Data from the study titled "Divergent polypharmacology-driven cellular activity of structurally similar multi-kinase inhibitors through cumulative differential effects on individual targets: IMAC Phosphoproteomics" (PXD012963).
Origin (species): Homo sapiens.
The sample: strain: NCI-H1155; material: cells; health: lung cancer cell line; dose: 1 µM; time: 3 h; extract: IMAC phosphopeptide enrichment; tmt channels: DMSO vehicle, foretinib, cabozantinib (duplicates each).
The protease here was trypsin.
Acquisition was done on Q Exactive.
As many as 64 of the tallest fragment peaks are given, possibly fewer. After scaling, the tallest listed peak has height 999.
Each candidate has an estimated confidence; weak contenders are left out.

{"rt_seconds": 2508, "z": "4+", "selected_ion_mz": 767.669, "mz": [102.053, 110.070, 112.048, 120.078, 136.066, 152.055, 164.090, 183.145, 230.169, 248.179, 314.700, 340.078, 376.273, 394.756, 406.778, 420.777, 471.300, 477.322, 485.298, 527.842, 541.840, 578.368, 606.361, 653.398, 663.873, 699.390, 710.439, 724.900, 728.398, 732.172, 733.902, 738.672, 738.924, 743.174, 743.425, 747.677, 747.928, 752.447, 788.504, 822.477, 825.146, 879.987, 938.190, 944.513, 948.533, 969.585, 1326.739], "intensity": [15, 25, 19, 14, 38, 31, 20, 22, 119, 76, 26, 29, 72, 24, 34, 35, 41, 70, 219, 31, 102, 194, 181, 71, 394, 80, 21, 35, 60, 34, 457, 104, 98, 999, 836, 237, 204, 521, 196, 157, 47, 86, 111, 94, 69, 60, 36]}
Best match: [TMT6plex]-LREVIEIEDAS[Phospho]PTK[TMT6plex]C[Carbamidomethyl]PITTK[TMT6plex]
Conf.: almost certain, 99%
Modified residues: a TMT 6/10/11-plex tag on the N-terminus, phosphorylation on S11, a TMT 6/10/11-plex tag on K14, carbamidomethylation on C15 and a TMT 6/10/11-plex tag on K20 | Monoisotopic mass: 3066.6645 Da | Cleavages seen: 14 of 19 | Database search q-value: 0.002 | Organism: Homo sapiens | Precursor neutral mass: 3066.647 Da | Residues whose order the peaks leave open: L1-E3, V4-I5, P12-T13, P16-I17
Peak identities: whole tag 230.169, b3(2+) 314.700, y1 376.273, y5(2+) 394.756, b5(2+) 420.777, y2 477.322, b6(2+) 485.298, b7(2+) 541.840, y3 578.368, b8(2+) 606.361, y7(2+) 653.398, b9(2+) 663.873, b10(2+) 699.390, b4-NH3 710.439, b11-H3PO4(2+) 733.902, precursor-H3PO4(4+) 743.174, precursor-H3PO4(4+) iso1 743.425, y9(2+) 752.447, y5 788.504, y11-H3PO4(2+) 822.477, y12-H3PO4(2+) 879.987, y13-H3PO4(2+) 944.513, y6 948.533, b6 969.585, b9 1326.739